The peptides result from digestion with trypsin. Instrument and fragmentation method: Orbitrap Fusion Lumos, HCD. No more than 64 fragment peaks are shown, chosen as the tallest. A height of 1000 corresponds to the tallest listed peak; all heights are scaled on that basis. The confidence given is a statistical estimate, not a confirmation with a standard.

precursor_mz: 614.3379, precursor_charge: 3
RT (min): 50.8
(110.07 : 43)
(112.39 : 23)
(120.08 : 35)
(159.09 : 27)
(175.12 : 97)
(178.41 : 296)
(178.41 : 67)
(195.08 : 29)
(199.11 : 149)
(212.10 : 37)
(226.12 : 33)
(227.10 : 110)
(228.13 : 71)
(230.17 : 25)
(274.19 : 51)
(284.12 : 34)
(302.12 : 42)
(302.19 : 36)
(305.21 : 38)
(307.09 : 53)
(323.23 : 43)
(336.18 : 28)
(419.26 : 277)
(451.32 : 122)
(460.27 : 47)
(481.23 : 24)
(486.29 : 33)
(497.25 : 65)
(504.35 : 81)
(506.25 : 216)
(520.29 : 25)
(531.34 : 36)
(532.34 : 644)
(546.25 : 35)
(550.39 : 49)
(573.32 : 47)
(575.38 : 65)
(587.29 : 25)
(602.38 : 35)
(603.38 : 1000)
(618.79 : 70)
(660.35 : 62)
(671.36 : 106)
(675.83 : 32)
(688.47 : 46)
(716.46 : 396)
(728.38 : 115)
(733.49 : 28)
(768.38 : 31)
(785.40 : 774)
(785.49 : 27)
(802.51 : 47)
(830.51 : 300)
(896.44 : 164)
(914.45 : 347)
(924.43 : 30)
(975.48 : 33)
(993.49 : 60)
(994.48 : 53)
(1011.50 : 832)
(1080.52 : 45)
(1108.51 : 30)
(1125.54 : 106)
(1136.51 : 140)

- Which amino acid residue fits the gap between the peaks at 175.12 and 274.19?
  The gap equals 99.07 and corresponds to valine (V), which has a residue mass of 99.07.

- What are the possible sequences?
  (tmtpro)-NLALNPEGGPNWVR - 0.99

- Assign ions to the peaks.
  175.12 → y1 +R
274.19 → y2 +V
460.27 → y3 +W
671.36 → y5 +PN
336.18 → y5++
728.38 → y6 +G
785.40 → y7 +G
914.45 → y8 +E
1011.50 → y9 +P
506.25 → y9++
1125.54 → y10 +N
419.26 → b1 +(tmtpro)-N
532.34 → b2 +L
603.38 → b3 +A
716.46 → b4 +L
830.51 → b5 +N
768.38 → y7-NH3
896.44 → y8-H2O
993.49 → y9-H2O
994.48 → y9-NH3
497.25 → y9-H2O++
1108.51 → y10-NH3
504.35 → a2
575.38 → a3
688.47 → a4
802.51 → a5
199.11 → internal PE-CO
212.10 → internal NP
227.10 → internal PE
228.13 → internal LN
284.12 → internal PEG
159.09 → immonium W
305.21 → intact tag

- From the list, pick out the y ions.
  y1, y2, y3, y5, y6, y7, y8, y9 and y10.